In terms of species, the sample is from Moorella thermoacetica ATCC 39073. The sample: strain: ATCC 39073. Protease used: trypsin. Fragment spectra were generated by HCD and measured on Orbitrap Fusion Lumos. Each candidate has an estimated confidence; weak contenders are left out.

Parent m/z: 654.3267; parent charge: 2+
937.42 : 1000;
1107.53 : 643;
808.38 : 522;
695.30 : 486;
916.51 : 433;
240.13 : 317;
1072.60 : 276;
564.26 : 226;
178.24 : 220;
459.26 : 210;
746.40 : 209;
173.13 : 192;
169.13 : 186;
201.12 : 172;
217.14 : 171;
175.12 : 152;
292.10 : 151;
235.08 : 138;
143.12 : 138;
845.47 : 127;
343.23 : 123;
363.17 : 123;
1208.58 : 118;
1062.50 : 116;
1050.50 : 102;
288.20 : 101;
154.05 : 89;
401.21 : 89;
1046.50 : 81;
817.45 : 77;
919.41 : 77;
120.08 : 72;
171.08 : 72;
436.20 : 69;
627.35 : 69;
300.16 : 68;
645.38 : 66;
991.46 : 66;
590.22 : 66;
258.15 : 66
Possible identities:
1. VTGIELMQC(cam)TR [secure, 99%]
Elemental formula: C53H94N16O18S2
Calculated monoisotopic mass: 1306.6373 Da
Mass error: +1.1 ppm
Bonds covered: 9 of 10
Observed mass: 1306.639 Da
Order not shown by the fragments: C9-T10
Labelled peaks:
173.13,a2
175.12,y1
201.12,b2
240.13,b3-H2O
258.15,b3
300.16,int. GIE
401.21,int. TGIE
436.20,y3
564.26,y4
695.30,y5
808.38,y6
919.41,y7-H2O
937.42,y7
1107.53,y9
1208.58,y10
Probably mixed in: SM(ox)GVAVEELVTR (2+), giving b2 235.08, b3 292.10, y6 746.40, y7 845.47, y8 916.51, y10 1072.60